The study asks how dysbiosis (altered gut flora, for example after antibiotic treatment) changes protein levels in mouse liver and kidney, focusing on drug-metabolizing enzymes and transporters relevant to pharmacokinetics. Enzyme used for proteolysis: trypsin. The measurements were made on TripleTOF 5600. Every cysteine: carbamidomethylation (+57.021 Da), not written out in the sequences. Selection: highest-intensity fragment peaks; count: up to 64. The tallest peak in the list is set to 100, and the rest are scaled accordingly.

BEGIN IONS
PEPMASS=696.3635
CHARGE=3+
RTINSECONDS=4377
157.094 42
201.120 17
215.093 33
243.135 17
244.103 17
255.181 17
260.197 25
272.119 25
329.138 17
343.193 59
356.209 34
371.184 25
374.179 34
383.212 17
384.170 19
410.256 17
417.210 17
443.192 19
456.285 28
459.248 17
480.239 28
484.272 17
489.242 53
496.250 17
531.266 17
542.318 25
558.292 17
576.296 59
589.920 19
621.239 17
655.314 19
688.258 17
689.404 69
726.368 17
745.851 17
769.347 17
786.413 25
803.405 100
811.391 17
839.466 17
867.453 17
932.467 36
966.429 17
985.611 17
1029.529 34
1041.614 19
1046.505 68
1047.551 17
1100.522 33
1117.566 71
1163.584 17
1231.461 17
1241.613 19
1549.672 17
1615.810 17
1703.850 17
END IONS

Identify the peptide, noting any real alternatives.
#1 GVDVIIEMLANENLSNDLK (0.99)

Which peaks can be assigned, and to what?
[(157.094, "b2"), (260.197, "y2"), (272.119, "b3"), (343.193, "a4"), (371.184, "b4"), (484.272, "b5"), (558.292, "y5-18"), (576.296, "y5"), (745.851, "y13^2"), (786.413, "y7-17"), (803.405, "y7"), (932.467, "y8"), (1046.505, "y9"), (1100.522, "y10-17"), (1117.566, "y10")]